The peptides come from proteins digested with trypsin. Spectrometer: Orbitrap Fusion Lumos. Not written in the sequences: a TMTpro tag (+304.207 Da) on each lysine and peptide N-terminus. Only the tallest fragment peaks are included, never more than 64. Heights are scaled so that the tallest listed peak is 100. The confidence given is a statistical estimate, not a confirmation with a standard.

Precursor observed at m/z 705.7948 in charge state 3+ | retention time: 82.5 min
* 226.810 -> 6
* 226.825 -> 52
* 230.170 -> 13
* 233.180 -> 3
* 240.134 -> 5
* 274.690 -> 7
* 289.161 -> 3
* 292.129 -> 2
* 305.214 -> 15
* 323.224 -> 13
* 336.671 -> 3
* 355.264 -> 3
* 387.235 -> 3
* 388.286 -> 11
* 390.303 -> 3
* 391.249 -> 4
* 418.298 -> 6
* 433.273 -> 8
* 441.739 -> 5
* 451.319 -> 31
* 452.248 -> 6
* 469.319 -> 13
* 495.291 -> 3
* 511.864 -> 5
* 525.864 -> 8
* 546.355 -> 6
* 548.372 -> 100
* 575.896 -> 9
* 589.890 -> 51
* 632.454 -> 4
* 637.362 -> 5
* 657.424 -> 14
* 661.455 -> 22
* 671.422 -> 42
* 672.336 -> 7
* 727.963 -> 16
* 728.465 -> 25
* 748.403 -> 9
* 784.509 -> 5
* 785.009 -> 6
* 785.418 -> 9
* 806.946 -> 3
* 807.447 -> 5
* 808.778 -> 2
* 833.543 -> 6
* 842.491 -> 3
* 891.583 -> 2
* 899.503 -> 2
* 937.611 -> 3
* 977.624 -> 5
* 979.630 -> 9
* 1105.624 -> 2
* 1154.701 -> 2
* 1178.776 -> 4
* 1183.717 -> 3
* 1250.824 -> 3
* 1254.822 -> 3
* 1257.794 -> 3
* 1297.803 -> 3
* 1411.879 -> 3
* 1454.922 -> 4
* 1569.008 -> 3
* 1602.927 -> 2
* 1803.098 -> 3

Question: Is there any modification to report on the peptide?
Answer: No modifications to list.

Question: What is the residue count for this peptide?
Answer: 10 residues in total.

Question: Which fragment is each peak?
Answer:
548.372	y2
589.890	b5²⁺
671.422	b6²⁺
451.319	y1
728.465	b7²⁺ isotope
661.455	y3
727.963	b7²⁺
305.214	intact tag
469.319	b3²⁺
525.864	b4²⁺
274.690	y2²⁺
785.009	b8²⁺ isotope
784.509	b8²⁺
1454.922	b7
1178.776	b5
937.611	y5
292.129	internal QY

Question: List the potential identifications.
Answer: {"KLSLQYILPK": "99%"}